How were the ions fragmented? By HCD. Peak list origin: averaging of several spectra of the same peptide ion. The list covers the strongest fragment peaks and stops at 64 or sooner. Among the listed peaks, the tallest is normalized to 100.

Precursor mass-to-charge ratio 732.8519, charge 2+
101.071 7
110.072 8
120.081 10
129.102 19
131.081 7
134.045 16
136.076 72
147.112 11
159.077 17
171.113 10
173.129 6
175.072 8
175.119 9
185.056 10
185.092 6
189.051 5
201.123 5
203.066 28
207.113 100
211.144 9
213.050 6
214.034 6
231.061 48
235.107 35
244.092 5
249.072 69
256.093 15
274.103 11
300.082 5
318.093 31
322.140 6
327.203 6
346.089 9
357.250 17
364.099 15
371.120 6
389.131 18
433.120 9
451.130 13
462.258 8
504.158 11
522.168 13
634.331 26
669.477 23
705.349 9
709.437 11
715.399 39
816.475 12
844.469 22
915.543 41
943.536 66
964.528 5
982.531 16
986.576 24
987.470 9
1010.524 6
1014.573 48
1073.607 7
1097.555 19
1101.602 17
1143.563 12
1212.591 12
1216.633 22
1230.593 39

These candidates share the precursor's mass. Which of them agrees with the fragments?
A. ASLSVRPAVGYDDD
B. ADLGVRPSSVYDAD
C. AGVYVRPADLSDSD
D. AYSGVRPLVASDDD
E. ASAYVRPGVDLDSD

Option D.

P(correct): 99%
Interpreted peaks:
- y1, 134.05
- y2, 249.07
- y3, 364.10
- y4, 451.13
- y5, 522.17
- y9, 987.47
- y11, 1143.56
- y12, 1230.59
- b2, 235.11
- b3, 322.14
- b6, 634.33
- b8, 844.47
- b9, 943.54
- b10, 1014.57
- b11, 1101.60
- b12, 1216.63
- y2-H2O, 231.06
- y3-H2O, 346.09
- y4-H2O, 433.12
- y5-H2O, 504.16
- y12-H2O, 1212.59
- a2, 207.11
- a8, 816.48
- a9, 915.54
- a10, 986.58
- a11, 1073.61
- internal AS-CO, 131.08
- internal AS, 159.08
- internal VA, 171.11
- internal SD-CO, 175.07
- internal SD-H2O, 185.06
- internal SD, 203.07
- internal PL, 211.14
- internal ASD-H2O, 256.09
- internal ASD, 274.10
- internal SDD-H2O, 300.08
- internal SDD, 318.09
- internal ASDD, 389.13
- Y immonium, 136.08